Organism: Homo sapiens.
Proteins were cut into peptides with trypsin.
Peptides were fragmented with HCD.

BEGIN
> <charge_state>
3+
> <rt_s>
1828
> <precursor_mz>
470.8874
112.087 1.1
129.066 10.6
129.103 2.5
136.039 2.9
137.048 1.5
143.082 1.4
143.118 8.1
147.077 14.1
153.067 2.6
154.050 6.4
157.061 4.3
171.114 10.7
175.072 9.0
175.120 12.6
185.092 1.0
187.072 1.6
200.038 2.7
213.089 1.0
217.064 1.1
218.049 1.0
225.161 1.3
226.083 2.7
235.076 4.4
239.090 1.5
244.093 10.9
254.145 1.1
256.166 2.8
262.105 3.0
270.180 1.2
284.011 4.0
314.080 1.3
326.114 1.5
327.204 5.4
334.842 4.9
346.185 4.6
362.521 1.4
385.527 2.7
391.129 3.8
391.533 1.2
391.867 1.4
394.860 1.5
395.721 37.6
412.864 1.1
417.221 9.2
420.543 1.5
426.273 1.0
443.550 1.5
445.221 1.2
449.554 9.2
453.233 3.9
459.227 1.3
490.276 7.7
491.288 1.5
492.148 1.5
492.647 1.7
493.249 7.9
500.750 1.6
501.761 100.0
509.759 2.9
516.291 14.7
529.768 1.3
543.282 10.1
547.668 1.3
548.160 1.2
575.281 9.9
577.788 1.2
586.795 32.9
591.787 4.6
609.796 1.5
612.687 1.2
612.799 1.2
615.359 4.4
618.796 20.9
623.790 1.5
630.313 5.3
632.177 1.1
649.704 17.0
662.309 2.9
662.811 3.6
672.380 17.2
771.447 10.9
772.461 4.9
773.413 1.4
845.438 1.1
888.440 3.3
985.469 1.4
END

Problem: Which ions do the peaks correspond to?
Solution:
y1 175.120
y4 490.276
y7^2+ 395.721
y8^2+ 453.233
y9^2+ 501.761
y10^2+ 575.281
y11^2+ 618.796
y11^3+ 412.864
y12^2+ 662.309
b2 175.072
b3 262.105
y7-17 773.413
y8-17 888.440
y9-17^2+ 493.249
y10-64^2+ 543.282
y11-64^2+ 586.795
y11-18^2+ 609.796
y12-64^2+ 630.313
b2-18 157.061
b3-18 244.093
b4-18 391.129
a2 147.077
prec-64^3+ 449.554
internal-PD-28 185.092
internal-PD 213.089
internal-SM[+15.9949]-18 217.064
internal-SM[+15.9949] 235.076
Imm-R-17 112.087
y12^2+ 13C 662.811

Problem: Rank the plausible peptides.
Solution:
  SSSM[+15.9949]PDSGRPAFR | firm, 99%